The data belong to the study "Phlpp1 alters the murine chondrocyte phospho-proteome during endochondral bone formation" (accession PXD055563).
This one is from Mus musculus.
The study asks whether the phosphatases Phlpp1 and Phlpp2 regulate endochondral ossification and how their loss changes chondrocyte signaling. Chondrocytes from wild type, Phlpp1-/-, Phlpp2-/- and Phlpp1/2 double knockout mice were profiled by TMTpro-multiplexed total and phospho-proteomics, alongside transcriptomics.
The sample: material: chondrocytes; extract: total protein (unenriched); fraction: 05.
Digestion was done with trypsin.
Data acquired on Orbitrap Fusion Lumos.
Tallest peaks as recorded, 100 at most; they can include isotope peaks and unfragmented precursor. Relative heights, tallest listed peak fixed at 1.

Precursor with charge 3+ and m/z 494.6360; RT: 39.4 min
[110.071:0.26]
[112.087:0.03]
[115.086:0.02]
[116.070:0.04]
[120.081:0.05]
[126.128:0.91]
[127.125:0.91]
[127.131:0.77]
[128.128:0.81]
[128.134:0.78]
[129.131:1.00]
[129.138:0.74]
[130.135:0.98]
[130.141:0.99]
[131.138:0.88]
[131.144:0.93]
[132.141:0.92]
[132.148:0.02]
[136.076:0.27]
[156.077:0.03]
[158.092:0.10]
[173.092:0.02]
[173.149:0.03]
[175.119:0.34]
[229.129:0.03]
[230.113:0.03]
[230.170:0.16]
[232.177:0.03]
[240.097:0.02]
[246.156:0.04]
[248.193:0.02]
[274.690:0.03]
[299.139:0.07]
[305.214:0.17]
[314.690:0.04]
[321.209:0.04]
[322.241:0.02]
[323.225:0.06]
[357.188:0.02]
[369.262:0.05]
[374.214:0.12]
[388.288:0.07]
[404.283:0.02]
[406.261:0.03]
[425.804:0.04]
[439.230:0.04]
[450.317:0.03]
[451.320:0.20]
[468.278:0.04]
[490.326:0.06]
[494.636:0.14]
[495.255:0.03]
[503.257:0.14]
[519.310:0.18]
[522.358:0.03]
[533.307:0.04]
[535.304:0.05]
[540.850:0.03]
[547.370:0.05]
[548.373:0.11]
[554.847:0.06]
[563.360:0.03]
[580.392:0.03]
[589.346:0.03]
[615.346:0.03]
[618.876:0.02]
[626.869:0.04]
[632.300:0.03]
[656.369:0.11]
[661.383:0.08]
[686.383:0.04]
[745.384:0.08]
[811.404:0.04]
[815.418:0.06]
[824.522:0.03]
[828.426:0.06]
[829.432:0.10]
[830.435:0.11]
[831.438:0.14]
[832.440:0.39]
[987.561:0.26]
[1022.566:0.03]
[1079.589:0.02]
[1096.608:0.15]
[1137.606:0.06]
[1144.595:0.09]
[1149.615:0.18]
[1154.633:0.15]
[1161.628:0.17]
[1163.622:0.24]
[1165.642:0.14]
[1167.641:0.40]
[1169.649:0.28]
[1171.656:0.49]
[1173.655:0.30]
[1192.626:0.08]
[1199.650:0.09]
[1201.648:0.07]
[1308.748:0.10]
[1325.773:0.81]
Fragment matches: 112.09 imm. R-NH3, 126.13 tag reporter, 127.13 tag reporter, 127.13 tag reporter, 128.13 tag reporter, 128.13 tag reporter, 129.13 tag reporter, 129.14 tag reporter, 130.14 tag reporter, 130.14 tag reporter, 131.14 tag reporter, 131.14 tag reporter, 132.14 tag reporter, 132.15 tag reporter, 158.09 y1-NH3, 175.12 y1, 229.13 y2-NH3, 246.16 y2, 305.21 tag ion, 357.19 y3-NH3, 369.26 b1++, 374.21 y3, 425.80 b2++, 490.33 b3++, 494.64 prec+++, 503.26 y4, 554.85 b4++, 618.88 b5++, 632.30 y5, 745.38 y6
Sequence: [+304.2071]-K[+304.2071]LEEQAR (confidence 90%)
Modified residues: a TMTpro tag on the N-terminus and a TMTpro tag on K1; Precursor error: +0.2 ppm; Backbone bonds with an ion: 6 of 6; Taxon: Mus musculus